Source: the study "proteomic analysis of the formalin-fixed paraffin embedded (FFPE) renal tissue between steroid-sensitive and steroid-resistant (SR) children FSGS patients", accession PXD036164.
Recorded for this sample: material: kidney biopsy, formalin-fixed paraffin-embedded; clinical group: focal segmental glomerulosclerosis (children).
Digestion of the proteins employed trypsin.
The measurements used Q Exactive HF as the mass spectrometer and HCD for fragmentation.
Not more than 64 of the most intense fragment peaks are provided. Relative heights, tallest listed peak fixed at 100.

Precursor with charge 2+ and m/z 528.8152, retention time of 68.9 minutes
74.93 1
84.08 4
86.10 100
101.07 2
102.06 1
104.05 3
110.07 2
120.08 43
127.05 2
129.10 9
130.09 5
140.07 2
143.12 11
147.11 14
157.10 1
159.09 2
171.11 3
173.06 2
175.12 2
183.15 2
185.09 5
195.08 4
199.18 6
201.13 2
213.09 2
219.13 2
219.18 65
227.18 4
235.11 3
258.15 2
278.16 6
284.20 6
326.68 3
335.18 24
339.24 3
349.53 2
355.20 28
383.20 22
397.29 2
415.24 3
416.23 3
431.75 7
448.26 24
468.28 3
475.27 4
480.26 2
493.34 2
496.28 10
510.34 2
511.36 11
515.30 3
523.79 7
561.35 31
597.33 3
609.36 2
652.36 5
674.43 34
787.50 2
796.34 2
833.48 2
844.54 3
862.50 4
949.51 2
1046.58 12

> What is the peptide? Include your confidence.
(pyro)-QTGLLLLGMK
Confidence: near certain

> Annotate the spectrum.
86.10 = immonium L/I, 674.43 = y6, 561.35 = y5, 355.20 = a4, 448.26 = y4, 335.18 = y3, 383.20 = b4, 147.11 = y1, 143.12 = int GL-CO, 496.28 = b5, 129.10 = y1-H2O, 284.20 = int GLL, 199.18 = int LL-CO, 278.16 = y2, 130.09 = y1-NH3, 185.09 = a2, 227.18 = int LL, 84.08 = immonium K-NH3, 195.08 = b2-H2O, 171.11 = int GL, 844.54 = y8, 468.28 = a5, 104.05 = immonium M, 213.09 = b2, 101.07 = immonium Q, 609.36 = b6

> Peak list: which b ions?
b2, b4, b5 and b6.

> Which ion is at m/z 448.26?
You are looking at y4 at m/z 448.26, which corresponds to the last 4 residues (LGMK), charge 1+.

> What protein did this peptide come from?
Peroxisomal sarcosine oxidase (PIPOX, Q9P0Z9), residues 89 to 98.

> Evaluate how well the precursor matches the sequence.
Calculated m/z: 528.8097; error: +10.3 ppm.